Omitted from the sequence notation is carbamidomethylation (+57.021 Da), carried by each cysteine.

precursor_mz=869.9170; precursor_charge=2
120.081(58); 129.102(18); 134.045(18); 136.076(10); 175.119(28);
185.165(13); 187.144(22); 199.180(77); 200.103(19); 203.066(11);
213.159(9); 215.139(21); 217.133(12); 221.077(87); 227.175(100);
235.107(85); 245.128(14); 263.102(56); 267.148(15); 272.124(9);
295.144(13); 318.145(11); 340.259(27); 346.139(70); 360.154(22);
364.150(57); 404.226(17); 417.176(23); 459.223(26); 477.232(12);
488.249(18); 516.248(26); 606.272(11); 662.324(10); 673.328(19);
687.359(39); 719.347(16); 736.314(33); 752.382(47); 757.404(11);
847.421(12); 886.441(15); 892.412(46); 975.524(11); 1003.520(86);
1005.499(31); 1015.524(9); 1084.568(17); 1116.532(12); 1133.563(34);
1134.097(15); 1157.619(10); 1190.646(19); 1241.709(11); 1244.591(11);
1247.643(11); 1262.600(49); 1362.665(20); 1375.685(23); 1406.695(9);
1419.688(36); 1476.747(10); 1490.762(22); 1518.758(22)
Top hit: DFTLEQLRPFDGVSD
Confidence: 0.99
Alternatives: none close
Elemental formula: C77H115N19O27 | Precursor mass error: -0.9 ppm | Bond coverage: 12 of 14 | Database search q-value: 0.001 | From protein: Membrane-associated progesterone receptor component 1 (PGRMC1, A0A674HA47) | Location: 70-84 | Peptide ends: one end was not made by the enzyme | Order not shown by the fragments: D1-F2, P9-F10
Peak identities:
134.05,y1
221.08,y2
736.31,y7
892.41,y8
1005.50,y9
1133.56,y10
1262.60,y11
1375.69,y12
263.10,b2
364.15,b3
477.23,b4
606.27,b5
847.42,b7
1003.52,b8
1247.64,b10
1362.67,b11
1419.69,b12
1518.76,b13
203.07,y2-H2O
1116.53,y10-NH3
1244.59,y11-H2O
346.14,b3-H2O
459.22,b4-H2O
673.33,b11-NH3^2
235.11,a2
975.52,a8
1490.76,a13
187.14,TL-CO internal
215.14,TL internal
217.13,PF-CO internal
245.13,PF internal
272.12,DGV internal
360.15,PFD internal
417.18,PFDG internal
516.25,PFDGV internal
120.08,immonium F

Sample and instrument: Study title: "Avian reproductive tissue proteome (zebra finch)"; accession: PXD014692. organism=Taeniopygia guttata. The study characterises the germline-restricted chromosome (GRC) of the zebra finch and tests whether GRC-linked gene paralogs are translated. Testes from seven males and ovaries from two females were analysed by gel-fractionated shotgun proteomics, searching for peptides specific to GRC-linked versus autosomal paralogs. Sample details: run type: fraction series; extract: RIPA buffer protein extract, SDS-PAGE in-gel tryptic digest. Cleaved with trypsin. Peptides were fragmented with HCD and the spectra were recorded on Q Exactive.